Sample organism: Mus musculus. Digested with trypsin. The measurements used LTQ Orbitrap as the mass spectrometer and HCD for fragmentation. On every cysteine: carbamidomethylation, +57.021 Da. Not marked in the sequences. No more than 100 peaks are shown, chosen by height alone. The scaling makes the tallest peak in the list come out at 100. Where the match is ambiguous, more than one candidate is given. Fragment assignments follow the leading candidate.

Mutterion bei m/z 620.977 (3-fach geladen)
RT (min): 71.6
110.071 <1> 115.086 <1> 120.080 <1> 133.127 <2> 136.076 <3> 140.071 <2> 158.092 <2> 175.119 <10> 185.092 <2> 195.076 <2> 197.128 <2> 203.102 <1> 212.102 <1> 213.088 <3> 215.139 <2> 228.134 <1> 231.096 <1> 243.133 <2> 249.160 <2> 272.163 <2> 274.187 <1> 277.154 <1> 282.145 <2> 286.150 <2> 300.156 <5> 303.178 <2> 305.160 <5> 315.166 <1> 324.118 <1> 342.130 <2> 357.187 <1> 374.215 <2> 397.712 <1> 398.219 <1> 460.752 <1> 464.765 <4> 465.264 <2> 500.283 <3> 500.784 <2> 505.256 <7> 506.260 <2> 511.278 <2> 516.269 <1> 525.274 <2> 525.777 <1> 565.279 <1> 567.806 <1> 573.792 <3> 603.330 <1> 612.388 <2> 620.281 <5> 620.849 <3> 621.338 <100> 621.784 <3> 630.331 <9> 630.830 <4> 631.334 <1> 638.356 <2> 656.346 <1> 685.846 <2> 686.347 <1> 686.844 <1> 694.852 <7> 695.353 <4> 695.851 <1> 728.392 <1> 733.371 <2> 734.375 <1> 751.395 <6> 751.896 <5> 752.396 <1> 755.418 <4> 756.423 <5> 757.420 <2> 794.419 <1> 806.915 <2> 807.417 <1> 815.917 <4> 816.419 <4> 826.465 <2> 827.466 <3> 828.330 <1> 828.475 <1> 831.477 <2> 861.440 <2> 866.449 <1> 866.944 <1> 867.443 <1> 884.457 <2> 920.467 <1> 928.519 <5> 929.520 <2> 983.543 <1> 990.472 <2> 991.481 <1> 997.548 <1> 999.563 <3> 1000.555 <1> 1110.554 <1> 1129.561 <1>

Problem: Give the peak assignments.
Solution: y1 +R (175.12), y3 +GA (303.18), y4 +A (374.22), y5 +M (505.26), y7 +LD (733.37), y9 +EQ (990.47), y10++ +R (573.79), y11++ +L (630.33), y12++ +E (694.85), y13++ +L (751.40), y14++ +E (815.92), y15++ +T (866.45), b2 +ET (231.10), y1-NH3 (158.09), y3-NH3 (286.15), y4-NH3 (357.19), y10-NH3++ (565.28), y12-H2O++ (685.85), y14-H2O++ (806.92), b2-H2O (213.09), b3-H2O (342.13), b9-H2O (1110.55), a2 (203.10), int EL-CO (215.14), int EL (243.13), y5 isotope (506.26), y11++ isotope (630.83), y11++ 2nd isotope (631.33), y12-H2O++ isotope (686.35), y12-H2O++ 2nd isotope (686.84), y12++ isotope (695.35), y12++ 2nd isotope (695.85), y7 isotope (734.38), y13++ isotope (751.90), y13++ 2nd isotope (752.40), y14-H2O++ isotope (807.42), y14++ isotope (816.42), y15++ isotope (866.94), y15++ 2nd isotope (867.44), y9 isotope (991.48)

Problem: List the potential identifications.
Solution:
* ETELELREQLDMAGAR: confident

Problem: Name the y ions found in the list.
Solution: y1, y3, y4, y5, y7, y9, y10, y11, y12, y13, y14 and y15.

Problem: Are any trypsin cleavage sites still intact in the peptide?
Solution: 1 left uncut: after R7.

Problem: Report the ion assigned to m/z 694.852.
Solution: At m/z 694.852 the ion is y12++, which denotes the last 12 residues (ELREQLDMAGAR), charge 2+.

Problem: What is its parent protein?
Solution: Dynactin subunit 1 (Dctn1, O08788), residues 480 to 495.